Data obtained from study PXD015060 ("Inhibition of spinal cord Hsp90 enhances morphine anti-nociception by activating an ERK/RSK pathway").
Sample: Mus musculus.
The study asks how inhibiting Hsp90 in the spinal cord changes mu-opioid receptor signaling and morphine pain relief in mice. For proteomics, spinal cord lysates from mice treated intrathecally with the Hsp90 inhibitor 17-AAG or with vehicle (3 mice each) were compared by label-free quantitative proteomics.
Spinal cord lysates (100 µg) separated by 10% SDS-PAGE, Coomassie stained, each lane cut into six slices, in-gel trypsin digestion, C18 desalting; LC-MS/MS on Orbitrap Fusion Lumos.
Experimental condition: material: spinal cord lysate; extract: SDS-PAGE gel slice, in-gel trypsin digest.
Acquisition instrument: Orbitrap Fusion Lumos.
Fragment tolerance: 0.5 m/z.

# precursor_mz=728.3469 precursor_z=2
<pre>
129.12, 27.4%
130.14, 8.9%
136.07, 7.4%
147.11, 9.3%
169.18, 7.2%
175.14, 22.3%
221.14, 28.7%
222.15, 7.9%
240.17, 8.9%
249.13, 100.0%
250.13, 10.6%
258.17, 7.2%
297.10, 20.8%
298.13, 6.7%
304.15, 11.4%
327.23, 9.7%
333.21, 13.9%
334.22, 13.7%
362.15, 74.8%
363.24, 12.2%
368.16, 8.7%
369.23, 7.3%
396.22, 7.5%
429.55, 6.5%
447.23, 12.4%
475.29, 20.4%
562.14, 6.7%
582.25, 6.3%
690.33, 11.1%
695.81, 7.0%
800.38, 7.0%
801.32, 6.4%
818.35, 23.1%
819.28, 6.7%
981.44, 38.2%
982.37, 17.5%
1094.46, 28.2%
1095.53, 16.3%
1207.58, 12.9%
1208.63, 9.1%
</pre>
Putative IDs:
1. (-17.03)-QHLLYQQEEER [0.99]
Modifications: ammonia loss on the N-terminus
Molecular formula: C63H94N18O22
Monoisotopic mass: 1454.6790 Da
Explained intensity: 70%
Bonds covered: 8 of 10
Protein: Protein piccolo (Pclo, Q9QYX7)
Location: 3194-3204
Precursor neutral mass: 1454.679 Da
Residues the ladder does not order: Q1-H2
Assigned peaks: {"y1": 175.14, "y2": 304.15, "y4": 562.14, "y5": 690.33, "y6": 818.35, "y7": 981.44, "y8": 1094.46, "y9": 1207.58, "b2": 249.13, "b3": 362.15, "b4": 475.29, "y6-H2O": 800.38, "a2": 221.14, "a4": 447.23, "imm(Y)": 136.07, "b3 isotope": 363.24, "y6 isotope": 819.28, "y7 isotope": 982.37, "y8 isotope": 1095.53, "y9 isotope": 1208.63}